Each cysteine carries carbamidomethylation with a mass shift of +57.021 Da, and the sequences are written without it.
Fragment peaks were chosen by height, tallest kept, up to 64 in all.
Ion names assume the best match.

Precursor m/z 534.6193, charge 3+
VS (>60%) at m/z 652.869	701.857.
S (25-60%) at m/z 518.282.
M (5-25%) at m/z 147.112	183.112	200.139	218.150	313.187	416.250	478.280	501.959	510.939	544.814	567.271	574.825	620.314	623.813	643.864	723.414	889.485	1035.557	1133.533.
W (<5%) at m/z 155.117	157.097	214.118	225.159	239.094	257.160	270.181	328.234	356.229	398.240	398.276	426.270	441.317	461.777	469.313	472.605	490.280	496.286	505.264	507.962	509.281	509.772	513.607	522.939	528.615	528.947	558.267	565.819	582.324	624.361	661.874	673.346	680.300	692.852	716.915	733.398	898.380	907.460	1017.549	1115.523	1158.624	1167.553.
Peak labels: 147.112 [y1+], 157.097 [int GV], 183.112 [b2-NH3+], 200.139 [b2+], 218.150 [y2+], 257.160 [b3+], 270.181 [int GVI], 328.234 [a4+], 356.229 [b4+], 398.240 [y4-H2O+], 398.276 [int KGVI], 416.250 [y4+], 441.317 [a5+], 461.777 [b9++], 469.313 [b5+], 496.286 [int IPER], 501.959 [prec-H3PO4+++], 510.939 [y14+++], 518.282 [y10-H3PO4++], 528.615 [prec-H2O+++], 528.947 [prec-NH3+++], 544.814 [b11-H3PO4++], 558.267 [y10-H2O++], 567.271 [y10++], 574.825 [y11-H3PO4++], 582.324 [y6-H3PO4+], 623.813 [y11++], 624.361 [y12-H3PO4++], 643.864 [b13-H3PO4++], 652.869 [y13-H3PO4++], 673.346 [y12++], 680.300 [y6+], 692.852 [b13++], 701.857 [y13++], 716.915 [y14-H3PO4++], 1035.557 [y10-H3PO4+], 1115.523 [y10-H2O+], 1133.533 [y10+]
Sequence: AKGVIPERAPS(+79.97)PTAK
Posterior probability: 0.99
Mods: phosphorylation on S11
Elemental formula: C67H117N20O23P
Monoisotopic mass: 1600.8338 Da
Error: +1.4 ppm
Precursor neutral mass: 1600.836 Da
Order taken from the database: P6-A9, P10-S11, P12-T13

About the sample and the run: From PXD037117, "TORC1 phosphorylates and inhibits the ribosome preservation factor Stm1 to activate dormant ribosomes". The study covers Saccharomyces cerevisiae and Homo sapiens. Sample details: extract: phosphopeptides (Fe(III)-IMAC enrichment). Run on Orbitrap Fusion Lumos.